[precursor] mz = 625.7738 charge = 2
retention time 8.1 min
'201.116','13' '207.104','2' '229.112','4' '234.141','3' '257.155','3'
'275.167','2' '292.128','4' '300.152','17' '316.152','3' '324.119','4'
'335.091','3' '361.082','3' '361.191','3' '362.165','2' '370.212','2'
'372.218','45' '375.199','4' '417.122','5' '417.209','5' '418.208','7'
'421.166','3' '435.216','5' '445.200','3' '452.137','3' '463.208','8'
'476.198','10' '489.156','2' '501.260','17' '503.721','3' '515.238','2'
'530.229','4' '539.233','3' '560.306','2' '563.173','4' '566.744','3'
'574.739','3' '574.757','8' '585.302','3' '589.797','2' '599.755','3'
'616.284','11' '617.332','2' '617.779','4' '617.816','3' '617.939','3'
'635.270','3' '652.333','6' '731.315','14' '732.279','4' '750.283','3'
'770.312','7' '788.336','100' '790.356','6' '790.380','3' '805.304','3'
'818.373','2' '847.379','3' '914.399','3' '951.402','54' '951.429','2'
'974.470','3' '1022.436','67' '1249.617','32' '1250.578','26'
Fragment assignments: y2 +QK at 275.167, y3 +P at 372.218, y4 +E at 501.260, y5 +D at 616.284, y6 +D at 731.315, y7 +G at 788.336, y8 +Y at 951.402, y8 2+ at 476.198, y9 +A at 1022.436, b2 +EV at 229.112, b3 +A at 300.152, b4 +Y at 463.208, b6 +GD at 635.270, b7 +D at 750.283, y2-H2O at 257.155, y7-H2O at 770.312, b4-H2O at 445.200, b7-H2O at 732.279, a4 at 435.216, int. GDDE at 417.122
Best candidate: EVAYGDDEPQK - 0.99
Molecular formula: C53H79N13O22
Bond coverage: 8 of 10
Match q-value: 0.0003

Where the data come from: Digestion enzyme: trypsin.